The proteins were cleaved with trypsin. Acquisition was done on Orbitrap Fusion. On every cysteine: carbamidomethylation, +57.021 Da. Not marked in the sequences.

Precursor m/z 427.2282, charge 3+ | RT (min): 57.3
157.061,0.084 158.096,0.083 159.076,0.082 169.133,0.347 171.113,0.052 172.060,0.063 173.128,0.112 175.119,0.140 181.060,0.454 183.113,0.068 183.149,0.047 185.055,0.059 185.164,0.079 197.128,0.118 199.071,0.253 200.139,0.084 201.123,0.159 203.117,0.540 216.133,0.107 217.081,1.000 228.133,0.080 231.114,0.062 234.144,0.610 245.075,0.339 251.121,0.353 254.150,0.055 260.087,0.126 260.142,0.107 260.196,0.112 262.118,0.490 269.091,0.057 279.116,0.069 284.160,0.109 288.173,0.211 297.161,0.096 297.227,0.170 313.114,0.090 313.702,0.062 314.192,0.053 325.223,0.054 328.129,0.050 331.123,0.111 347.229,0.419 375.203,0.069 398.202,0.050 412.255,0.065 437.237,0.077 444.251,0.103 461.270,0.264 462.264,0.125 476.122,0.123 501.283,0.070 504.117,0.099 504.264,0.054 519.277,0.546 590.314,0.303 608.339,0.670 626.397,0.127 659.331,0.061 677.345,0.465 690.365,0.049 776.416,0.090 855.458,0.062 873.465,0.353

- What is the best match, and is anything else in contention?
  FMKPVSAGDSIK
Certainty: 99%
Close rivals: none close

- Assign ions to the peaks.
  260.196 [y2] | 347.229 [y3] | 519.277 [y5] | 260.142 [y5^2+] | 590.314 [y6] | 677.345 [y7] | 776.416 [y8] | 873.465 [y9] | 437.237 [y9^2+] | 501.283 [y10^2+] | 279.116 [b2] | 504.264 [b4] | 690.365 [b6] | 659.331 [y7-H2O] | 855.458 [y9-H2O] | 251.121 [a2] | 260.087 [int(GDS)] | 284.160 [int(PVS)] | 325.223 [int(KPV)] | 331.123 [int(SAGD)] | 412.255 [int(KPVS)]

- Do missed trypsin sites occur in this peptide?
  No missed cleavages.

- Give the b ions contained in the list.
  b2, b4 and b6.